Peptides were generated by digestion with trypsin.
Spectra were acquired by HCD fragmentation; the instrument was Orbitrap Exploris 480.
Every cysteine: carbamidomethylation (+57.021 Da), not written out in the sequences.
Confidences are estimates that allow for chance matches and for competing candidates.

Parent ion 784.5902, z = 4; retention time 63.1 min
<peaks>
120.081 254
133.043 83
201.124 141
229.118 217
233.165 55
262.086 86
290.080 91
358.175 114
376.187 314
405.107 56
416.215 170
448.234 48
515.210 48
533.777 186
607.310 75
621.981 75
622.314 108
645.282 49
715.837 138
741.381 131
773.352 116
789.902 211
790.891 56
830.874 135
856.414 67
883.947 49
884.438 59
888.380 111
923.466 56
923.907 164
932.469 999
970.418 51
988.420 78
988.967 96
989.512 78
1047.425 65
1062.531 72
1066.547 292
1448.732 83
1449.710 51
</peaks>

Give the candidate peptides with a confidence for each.
CEDCGKPLSIEADDN(+0.98)GCFPLDGHVLCR
Match probability: 99%
Other candidates: -

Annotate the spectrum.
{"y9": 1066.547, "F immonium": 120.081, "int LD": 229.118, "y9(2+)": 533.777, "y16(2+)": 923.907, "int LS": 201.124, "y12(2+)": 715.837, "y14(2+)": 830.874, "y6": 741.381, "y13(2+)": 773.352, "y15(2+)": 888.380, "b2": 290.080, "a2": 262.086, "a1": 133.043, "y17(2+)": 988.420, "y10(2+)": 607.310, "y7": 856.414, "b9": 1047.425, "b3": 405.107, "b11(2+)": 645.282, "b9-18(2+)": 515.210, "y3": 448.234}

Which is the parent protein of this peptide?
Zyxin (Zyx, Q62523), residues 529 to 555.

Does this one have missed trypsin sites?
Count: 0.

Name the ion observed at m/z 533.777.
Ion: y9(2+). m/z: 533.777. Corresponds to the last 9 residues (PLDGHVLCR), charge 2+.